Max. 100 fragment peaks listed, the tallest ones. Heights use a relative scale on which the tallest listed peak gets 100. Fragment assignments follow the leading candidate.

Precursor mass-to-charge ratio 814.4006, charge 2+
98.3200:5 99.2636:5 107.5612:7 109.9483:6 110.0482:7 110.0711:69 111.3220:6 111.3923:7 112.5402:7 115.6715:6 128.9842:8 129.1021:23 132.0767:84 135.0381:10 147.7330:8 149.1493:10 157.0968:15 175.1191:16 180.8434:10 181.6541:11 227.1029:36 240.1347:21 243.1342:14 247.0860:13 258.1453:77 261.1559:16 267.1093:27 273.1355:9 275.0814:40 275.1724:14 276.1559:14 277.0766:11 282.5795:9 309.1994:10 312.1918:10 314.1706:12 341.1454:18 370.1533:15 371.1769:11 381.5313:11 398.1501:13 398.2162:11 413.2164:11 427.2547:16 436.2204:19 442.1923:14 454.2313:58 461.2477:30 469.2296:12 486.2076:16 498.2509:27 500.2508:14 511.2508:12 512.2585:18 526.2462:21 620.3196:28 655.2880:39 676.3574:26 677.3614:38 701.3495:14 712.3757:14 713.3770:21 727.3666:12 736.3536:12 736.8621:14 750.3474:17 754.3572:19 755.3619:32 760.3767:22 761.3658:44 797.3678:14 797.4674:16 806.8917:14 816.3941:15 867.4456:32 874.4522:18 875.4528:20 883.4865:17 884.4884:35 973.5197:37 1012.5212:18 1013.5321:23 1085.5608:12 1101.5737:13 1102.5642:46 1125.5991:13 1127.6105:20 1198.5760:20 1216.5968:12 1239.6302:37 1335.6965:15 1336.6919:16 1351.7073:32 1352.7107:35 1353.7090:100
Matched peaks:
y2: 276.1559
y3: 413.2164
y4: 500.2508
y7: 761.3658
y8: 874.4522
y9: 973.5197
y10: 1102.5642
y11: 1239.6302
y11 2+: 620.3196
y13 2+: 736.3536
b2: 157.0968
b3: 258.1453
b5: 526.2462
b6: 655.2880
b7: 754.3572
b8: 867.4456
y13-H2O 2+: 727.3666
b3-H2O: 240.1347
b4-H2O: 371.1769
a2: 129.1021
a5: 498.2509
MHE internal: 398.1501
imm(H): 110.0711
y13 2+ isotope: 736.8621
y8 isotope: 875.4528
Leading candidate: GVTMHEVIGGFSHQ(deam)K
Match probability: 98%
Could also be: n/a
Formula: C71H110N20O22S
Theoretical neutral mass: 1626.7824 Da
Error: +2.6 ppm
Cleavages seen: 10 of 14
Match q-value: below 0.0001
Measured neutral mass: 1626.787 Da
Order taken from the database: G1-V2, G9-F11, Q14-K15

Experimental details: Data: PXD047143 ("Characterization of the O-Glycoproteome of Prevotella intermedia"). Sampled organism(s): Prevotella intermedia ATCC 25611 = DSM 20706. Conditions of this sample: strain: ATCC 25611. Protease used: trypsin. Instrument: Orbitrap Fusion Lumos.